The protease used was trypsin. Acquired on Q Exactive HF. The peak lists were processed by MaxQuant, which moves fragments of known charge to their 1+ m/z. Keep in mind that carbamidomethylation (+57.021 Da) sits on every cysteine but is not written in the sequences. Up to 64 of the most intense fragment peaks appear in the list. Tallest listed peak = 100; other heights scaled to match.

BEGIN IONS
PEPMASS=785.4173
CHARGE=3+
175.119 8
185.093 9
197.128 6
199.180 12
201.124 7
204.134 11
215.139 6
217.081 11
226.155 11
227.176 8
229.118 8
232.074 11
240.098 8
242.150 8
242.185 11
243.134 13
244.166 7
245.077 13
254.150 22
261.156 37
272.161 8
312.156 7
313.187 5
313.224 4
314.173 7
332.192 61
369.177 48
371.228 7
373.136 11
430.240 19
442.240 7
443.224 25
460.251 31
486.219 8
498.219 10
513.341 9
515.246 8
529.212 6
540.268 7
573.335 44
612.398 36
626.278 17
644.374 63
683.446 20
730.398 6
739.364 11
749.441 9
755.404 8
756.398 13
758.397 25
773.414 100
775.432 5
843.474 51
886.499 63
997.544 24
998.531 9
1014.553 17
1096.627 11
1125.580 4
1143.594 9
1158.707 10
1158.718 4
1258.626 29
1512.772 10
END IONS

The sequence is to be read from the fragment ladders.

The precursor's neutral mass is 2353.230 Da, given m/z 785.4173 and charge 3+.

y series, C-terminal residue first, counted from water plus a proton (19.018):
y2 204.134: +185.116 = a gap, perhaps G + K
y3 261.156: +57.022 = G
y4 332.192: +71.036 = A
y5 460.251: +128.059 = Q
y6 573.335: +113.084 = L/I
y7 644.374: +71.039 = A
y8 773.414: +129.040 = E
y9 886.499: +113.085 = L/I
y10 1014.553: +128.054 = Q
y11 1143.594: +129.041 = E
y12 1258.626: +115.032 = D
Taking the last y ion from MH+ leaves 1095.61 = unidentified residues

Take a proton (1.007) as the start and read the b series from the N-terminus:
b2 242.185: +241.178 = a gap, perhaps K + L/I
b3 313.224: +71.039 = A
b5 513.341: +200.117 = a gap, perhaps L/I + S, or T + V
b6 612.398: +99.057 = V
b7 683.446: +71.048 = A
b8 843.474: +160.028 = C(+57.02)
b10 997.544: +154.070 = a gap, perhaps G + P
b11 1096.627: +99.083 = V

That gives [241.178 Da]A[200.117 Da]VAC[154.070 Da]VDEQLEALQAG[185.116 Da]; these steps do not settle the rest. Any L could be I.

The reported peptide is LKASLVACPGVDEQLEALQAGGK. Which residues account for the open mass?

LK accounts for the 241.178 gap (calc. 241.179).
SL accounts for the 200.117 gap (calc. 200.116).
PG accounts for the 154.070 gap (calc. 154.074).
GK accounts for the 185.116 gap (calc. 185.116).
Its calculated mass is 2353.231 Da, and the precursor gives 2353.230.

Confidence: 0.99
Peak identities: 201.12 [internal-SL]; 204.13 [y(2)]; 215.14 [internal-LE-CO]; 217.08 [internal-DE-CO]; 232.07 [internal-AC]; 242.15 [internal-QL]; 242.19 [b(2)]; 243.13 [internal-LE]; 245.08 [internal-DE]; 254.15 [internal-PGV]; 261.16 [y(3)]; 272.16 [internal-ASL]; 313.19 [internal-ALQ]; 313.22 [b(3)]; 314.17 [y(7)-NH3^2+]; 332.19 [y(4)]; 369.18 [internal-PGVD]; 371.23 [internal-ASLV]; 373.14 [internal-DEQ]; 443.22 [y(5)-NH3]; 460.25 [y(5)]; 486.22 [internal-DEQL]; 498.22 [internal-PGVDE]; 513.34 [b(5)]; 573.34 [y(6)]; 612.40 [b(6)]; 626.28 [internal-PGVDEQ]; 644.37 [y(7)]; 683.45 [b(7)]; 755.40 [y(8)-H2O]; 756.40 [y(15)^2+]; 773.41 [y(8)]; 843.47 [b(8)]; 886.50 [y(9)]; 997.54 [b(10)]; 1014.55 [y(10)]; 1096.63 [b(11)]; 1125.58 [y(11)-H2O]; 1143.59 [y(11)]; 1258.63 [y(12)]